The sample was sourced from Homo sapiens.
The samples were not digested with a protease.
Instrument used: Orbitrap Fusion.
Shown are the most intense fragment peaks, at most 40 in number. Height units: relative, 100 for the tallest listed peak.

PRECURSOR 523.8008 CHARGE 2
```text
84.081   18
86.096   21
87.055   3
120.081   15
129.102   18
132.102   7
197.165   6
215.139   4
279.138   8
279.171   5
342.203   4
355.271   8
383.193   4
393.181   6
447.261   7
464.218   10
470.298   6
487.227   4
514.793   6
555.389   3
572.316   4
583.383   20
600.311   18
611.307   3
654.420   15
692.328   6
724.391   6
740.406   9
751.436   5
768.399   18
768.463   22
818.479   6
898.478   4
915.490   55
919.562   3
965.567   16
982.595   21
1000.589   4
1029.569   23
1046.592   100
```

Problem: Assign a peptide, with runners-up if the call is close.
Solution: KILDIANM[+15.9949]L [high, 99%]

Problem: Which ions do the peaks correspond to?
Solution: 84.08: immonium K-NH3 | 86.10: immonium L/I | 87.06: immonium N | 132.10: y_1 | 215.14: y_2-CH4SO | 279.14: y_2 | 342.20: int(ILD) | 355.27: b_3 | 393.18: y_3 | 464.22: y_4 | 470.30: b_4 | 514.79: p-H2O^2 | 555.39: a_5 | 583.38: b_5 | 654.42: b_6 | 692.33: y_6 | 751.44: b_7-NH3 | 768.46: b_7 | 898.48: b_8-NH3 | 915.49: b_8 | 1046.59: p

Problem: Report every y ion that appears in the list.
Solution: y1, y2, y3, y4 and y6.

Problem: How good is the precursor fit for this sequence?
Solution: The theoretical value, m/z 523.7994, yields a relative error of +2.7 ppm.

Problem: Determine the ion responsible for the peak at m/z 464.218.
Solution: The peak at m/z 464.218 belongs to y_4, i.e. the last 4 residues (ANML), charge 1+.

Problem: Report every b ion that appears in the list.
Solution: b3, b4, b5, b6, b7 and b8.